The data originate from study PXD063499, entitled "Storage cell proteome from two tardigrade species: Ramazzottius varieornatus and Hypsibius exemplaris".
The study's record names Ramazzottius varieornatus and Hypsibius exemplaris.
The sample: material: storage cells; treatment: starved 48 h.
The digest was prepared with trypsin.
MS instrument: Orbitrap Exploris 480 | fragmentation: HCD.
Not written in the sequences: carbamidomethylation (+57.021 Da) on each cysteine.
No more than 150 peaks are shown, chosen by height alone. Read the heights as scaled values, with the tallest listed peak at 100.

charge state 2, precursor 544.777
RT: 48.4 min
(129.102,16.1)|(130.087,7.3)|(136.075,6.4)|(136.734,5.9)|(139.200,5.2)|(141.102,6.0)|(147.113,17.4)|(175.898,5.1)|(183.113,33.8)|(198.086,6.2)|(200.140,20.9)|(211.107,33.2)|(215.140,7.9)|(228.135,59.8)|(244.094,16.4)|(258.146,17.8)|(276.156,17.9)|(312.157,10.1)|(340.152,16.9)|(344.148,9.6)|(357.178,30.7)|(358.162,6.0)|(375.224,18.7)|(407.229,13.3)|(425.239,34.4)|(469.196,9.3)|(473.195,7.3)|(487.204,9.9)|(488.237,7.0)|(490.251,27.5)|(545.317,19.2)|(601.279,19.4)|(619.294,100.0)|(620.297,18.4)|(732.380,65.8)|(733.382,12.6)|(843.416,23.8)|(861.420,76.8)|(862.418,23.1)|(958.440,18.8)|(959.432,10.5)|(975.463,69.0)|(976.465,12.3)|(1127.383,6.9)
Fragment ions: 129.102 -> y(1)-H2O | 130.087 -> y(1)-NH3 | 147.113 -> y(1) | 200.140 -> a(2) | 211.107 -> b(2)-NH3 | 228.135 -> b(2) | 244.094 -> int NE | 258.146 -> y(2)-H2O | 276.156 -> y(2) | 340.152 -> b(3)-NH3 | 344.148 -> int EDV | 357.178 -> b(3) | 358.162 -> int IED | 375.224 -> y(3) | 487.204 -> int EIED | 488.237 -> y(8)++ | 490.251 -> y(4) | 601.279 -> y(5)-H2O | 619.294 -> y(5) | 620.297 -> y(5) isotope | 732.380 -> y(6) | 733.382 -> y(6) isotope | 843.416 -> y(7)-H2O | 861.420 -> y(7) | 862.418 -> y(7) isotope | 958.440 -> y(8)-NH3 | 975.463 -> y(8) | 976.465 -> y(8) isotope
Ranking:
1. LNEIEDVEK (0.99)
Modified residues: none
Explained intensity: 80%
Bond coverage: 8 of 8
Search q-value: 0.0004
Protein: Inorganic pyrophosphatase (BV898_03448, A0A1W0X568)
Location: 234-242
Precursor neutral mass: 1087.539 Da